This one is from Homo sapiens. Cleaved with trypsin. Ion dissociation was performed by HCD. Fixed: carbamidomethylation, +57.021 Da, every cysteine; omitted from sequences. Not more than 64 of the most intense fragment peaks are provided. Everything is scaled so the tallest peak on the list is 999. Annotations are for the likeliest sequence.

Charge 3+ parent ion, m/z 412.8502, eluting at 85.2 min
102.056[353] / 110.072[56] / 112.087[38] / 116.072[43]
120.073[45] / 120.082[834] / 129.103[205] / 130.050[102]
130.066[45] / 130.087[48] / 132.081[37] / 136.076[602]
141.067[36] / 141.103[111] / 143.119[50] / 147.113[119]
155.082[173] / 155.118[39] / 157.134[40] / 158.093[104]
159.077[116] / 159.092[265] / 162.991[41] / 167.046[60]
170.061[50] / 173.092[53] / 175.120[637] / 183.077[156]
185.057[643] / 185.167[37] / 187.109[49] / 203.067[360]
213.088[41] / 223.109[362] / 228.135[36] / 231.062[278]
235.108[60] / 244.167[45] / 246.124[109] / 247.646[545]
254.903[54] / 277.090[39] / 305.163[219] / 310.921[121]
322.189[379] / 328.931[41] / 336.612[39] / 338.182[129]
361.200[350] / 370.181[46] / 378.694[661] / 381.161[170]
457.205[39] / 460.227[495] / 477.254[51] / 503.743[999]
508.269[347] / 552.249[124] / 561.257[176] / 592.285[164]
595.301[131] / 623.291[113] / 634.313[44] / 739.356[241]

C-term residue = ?
It is arginine (R).

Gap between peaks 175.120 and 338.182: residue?
A difference of 163.062 is observed; it matches tyrosine (Y), residue mass 163.063.

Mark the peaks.
y1 +R at 175.120 | y2 +Y at 338.182 | y3++ +R at 247.646 | y4++ +D at 305.163 | y5++ +F at 378.694 | y6++ +Y at 460.227 | y7++ +S at 503.743 | y8++ +D at 561.257 | b2 +DD at 231.062 | y1-NH3 at 158.093 | y3-NH3 at 477.254 | y4-NH3 at 592.285 | y5-NH3 at 739.356 | y5-NH3++ at 370.181 | y8-H2O++ at 552.249 | a2 at 203.067 | imm R-NH3 at 112.087 | imm F at 120.082 | imm Y at 136.076

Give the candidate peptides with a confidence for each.
DDSYFDRYR
Match confidence: 99%
Next best: none close

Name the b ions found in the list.
b2.